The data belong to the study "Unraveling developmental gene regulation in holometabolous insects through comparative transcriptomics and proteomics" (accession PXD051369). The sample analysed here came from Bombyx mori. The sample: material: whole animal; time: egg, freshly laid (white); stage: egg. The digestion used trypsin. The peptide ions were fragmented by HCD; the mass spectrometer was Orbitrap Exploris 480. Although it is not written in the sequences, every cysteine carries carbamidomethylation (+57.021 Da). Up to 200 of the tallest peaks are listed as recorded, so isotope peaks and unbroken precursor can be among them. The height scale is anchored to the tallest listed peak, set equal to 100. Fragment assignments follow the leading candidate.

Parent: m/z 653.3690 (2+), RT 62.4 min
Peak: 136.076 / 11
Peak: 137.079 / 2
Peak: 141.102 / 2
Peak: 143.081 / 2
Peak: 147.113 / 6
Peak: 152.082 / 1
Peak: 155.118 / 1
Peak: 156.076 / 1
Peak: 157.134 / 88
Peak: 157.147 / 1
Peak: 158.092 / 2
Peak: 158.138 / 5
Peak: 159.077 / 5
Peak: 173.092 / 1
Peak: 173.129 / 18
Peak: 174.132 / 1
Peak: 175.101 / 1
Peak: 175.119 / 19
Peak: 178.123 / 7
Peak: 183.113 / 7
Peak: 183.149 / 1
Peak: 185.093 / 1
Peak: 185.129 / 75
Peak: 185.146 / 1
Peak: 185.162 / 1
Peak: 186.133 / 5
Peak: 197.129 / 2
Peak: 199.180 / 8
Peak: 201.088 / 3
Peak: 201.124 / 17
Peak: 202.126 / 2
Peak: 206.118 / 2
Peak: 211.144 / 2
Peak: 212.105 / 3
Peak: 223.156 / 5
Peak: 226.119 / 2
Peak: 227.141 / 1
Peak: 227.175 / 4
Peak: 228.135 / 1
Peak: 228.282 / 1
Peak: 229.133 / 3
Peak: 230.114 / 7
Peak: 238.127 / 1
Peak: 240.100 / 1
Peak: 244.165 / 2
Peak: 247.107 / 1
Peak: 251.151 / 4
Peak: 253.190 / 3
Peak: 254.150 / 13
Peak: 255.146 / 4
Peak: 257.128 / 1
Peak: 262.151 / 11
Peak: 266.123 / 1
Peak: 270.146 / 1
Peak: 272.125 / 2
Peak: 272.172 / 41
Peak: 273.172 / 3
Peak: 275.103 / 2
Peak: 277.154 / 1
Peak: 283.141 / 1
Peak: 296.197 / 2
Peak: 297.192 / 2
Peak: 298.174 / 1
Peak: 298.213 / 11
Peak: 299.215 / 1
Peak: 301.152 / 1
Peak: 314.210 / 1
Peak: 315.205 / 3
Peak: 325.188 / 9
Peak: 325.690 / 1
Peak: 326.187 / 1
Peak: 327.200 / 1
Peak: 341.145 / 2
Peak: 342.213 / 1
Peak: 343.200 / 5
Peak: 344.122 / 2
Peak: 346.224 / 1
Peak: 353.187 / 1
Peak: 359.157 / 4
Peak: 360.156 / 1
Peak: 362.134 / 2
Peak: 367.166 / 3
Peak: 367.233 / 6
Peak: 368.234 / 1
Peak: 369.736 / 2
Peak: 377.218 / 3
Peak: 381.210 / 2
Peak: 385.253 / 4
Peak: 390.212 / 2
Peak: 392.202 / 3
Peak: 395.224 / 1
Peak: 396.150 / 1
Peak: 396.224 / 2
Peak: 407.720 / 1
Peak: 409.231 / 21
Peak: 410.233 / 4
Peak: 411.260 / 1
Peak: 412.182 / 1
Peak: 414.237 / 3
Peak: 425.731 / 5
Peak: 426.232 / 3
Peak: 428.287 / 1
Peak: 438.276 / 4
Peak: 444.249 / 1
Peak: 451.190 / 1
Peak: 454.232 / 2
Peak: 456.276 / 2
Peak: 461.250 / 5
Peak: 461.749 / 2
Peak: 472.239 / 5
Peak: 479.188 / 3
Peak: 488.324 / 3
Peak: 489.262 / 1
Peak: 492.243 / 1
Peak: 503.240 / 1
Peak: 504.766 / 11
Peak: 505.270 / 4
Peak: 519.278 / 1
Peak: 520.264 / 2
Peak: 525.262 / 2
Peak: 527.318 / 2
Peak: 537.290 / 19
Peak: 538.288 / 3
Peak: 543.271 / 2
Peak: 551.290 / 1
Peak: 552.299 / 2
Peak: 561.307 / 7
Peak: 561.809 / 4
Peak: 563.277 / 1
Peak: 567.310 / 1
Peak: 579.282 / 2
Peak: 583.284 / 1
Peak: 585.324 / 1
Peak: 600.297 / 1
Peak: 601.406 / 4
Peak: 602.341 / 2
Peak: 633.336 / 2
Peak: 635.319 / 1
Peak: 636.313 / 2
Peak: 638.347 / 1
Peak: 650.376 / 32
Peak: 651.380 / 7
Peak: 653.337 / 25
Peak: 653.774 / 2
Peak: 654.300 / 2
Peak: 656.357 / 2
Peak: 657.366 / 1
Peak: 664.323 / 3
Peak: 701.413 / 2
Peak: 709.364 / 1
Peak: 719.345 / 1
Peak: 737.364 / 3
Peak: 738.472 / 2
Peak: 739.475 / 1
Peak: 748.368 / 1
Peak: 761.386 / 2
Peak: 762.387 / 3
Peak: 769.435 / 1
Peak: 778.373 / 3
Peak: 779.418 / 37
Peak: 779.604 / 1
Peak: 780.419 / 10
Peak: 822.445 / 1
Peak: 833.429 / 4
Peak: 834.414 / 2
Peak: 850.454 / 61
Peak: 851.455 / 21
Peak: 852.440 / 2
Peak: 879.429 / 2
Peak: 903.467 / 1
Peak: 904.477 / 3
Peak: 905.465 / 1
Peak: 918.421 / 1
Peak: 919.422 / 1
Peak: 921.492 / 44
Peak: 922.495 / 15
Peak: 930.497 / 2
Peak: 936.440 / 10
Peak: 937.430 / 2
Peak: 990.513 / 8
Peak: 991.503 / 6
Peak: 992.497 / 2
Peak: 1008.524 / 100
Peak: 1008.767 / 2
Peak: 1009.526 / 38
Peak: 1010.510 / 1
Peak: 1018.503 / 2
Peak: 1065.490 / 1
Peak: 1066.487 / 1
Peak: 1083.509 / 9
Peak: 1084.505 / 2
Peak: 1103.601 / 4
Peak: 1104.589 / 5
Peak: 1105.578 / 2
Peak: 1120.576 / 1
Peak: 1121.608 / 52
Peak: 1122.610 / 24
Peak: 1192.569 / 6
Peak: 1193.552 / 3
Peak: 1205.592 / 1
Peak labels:
AA internal	143.08
a2	157.13
y1-NH3	158.09
a2 M+1	158.14
SA internal	159.08
AE-CO internal	173.09
LS-CO internal	173.13
LS-CO internal M+1	174.13
y1	175.12
LS-H2O internal	183.11
b2	185.13
b2 M+1	186.13
IL-CO internal	199.18
AE internal	201.09
LS internal	201.12
LS internal M+1	202.13
SAA-H2O internal	212.11
IL internal	227.18
SAA internal	230.11
y2-NH3	255.15
QH internal	266.12
AAE internal	272.13
y2	272.17
y2 M+1	273.17
ILS-H2O internal	296.20
b3	298.21
b3 M+1	299.22
ILS internal	314.21
LSAA internal	343.20
SAAE internal	359.16
b4-H2O	367.23
b4-H2O M+1	368.23
y6-H2O 2+	381.21
y6 2+	390.21
y3-NH3	392.20
y3	409.23
y3 M+1	410.23
y7 2+	425.73
y7 2+ M+1	426.23
b5-H2O	438.28
y8 2+	461.25
y8 2+ M+1	461.75
y9 2+	504.77
y9 2+ M+1	505.27
y4-H2O	519.28
y4-NH3	520.26
b6	527.32
y4	537.29
y10-H2O 2+	552.30
y10 2+	561.31
y10 2+ M+1	561.81
b7-H2O	638.35
y5	650.38
y5 M+1	651.38
b7	656.36
b7 M+1	657.37
y6-NH3	762.39
y6	779.42
y6 M+1	780.42
y7-NH3	833.43
y7	850.45
y7 M+1	851.46
y8	921.49
y8 M+1	922.50
y9-H2O	990.51
y9-NH3	991.50
y9	1008.52
y9 M+1	1009.53
y10-H2O	1103.60
y10-NH3	1104.59
y10	1121.61
y10 M+1	1122.61
What it could be:
* AILSAAELQHPR, 99%
Modified residues: none
Elemental formula: C57H96N18O17
Calculated mass: 1304.7201 Da
Precursor error: +2.6 ppm
Bonds covered: 10 of 11
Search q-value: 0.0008
Neutral mass: 1304.723 Da
Residues whose order the peaks leave open: A1-I2